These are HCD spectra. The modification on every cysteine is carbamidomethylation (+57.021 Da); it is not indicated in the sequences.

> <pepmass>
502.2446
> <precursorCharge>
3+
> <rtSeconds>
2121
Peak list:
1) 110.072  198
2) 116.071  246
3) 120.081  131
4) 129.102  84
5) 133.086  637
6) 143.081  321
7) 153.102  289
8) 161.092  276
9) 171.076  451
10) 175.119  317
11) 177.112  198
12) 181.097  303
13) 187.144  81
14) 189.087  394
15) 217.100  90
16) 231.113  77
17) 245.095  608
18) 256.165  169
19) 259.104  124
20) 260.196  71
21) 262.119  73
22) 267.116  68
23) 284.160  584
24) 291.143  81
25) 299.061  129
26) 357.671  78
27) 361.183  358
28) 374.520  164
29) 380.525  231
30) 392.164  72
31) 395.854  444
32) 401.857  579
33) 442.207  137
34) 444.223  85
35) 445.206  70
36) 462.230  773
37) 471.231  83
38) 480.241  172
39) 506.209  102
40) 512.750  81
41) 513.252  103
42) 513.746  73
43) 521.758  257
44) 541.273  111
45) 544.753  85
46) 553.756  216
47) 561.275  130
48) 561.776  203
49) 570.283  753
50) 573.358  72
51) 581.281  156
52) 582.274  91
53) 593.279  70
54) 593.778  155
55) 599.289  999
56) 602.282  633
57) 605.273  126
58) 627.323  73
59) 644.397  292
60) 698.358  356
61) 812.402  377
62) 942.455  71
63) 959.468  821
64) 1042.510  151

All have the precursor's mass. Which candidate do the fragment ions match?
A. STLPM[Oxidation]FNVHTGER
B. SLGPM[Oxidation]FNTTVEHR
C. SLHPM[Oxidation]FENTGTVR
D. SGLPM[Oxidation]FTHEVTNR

Answer: A
Count the b and y ions that match: 12 for A, 1 for B, 3 for C and 1 for D.

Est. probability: 99%
Peaks accounted for:
mz,ion
599.289,y_5
959.468,y_8
462.230,y_4
570.283,y_10-CH4SO 2+
602.282,y_10 2+
245.095,PM[Oxidation] internal
284.160,b_3-H2O
401.857,y_10 3+
171.076,b_2-H2O
189.087,b_2
812.402,y_7
361.183,y_3
698.358,y_6
175.119,y_1
181.097,y_3 2+
161.092,a_2
521.758,y_9-CH4SO 2+
553.756,y_9 2+
110.072,Imm-H
480.241,y_8 2+
581.281,y_5-H2O
1042.510,y_9-CH4SO
120.081,Imm-F
605.273,PM[Oxidation]FNV internal
513.252,b_9-H2O 2+
506.209,PM[Oxidation]FN internal
217.100,PM[Oxidation]-CO internal
444.223,y_4-H2O
544.753,y_9-H2O 2+
471.231,y_8-H2O 2+
291.143,y_5-H2O 2+
262.119,FN internal
392.164,PM[Oxidation]F internal
593.279,y_10-H2O 2+
445.206,y_4-NH3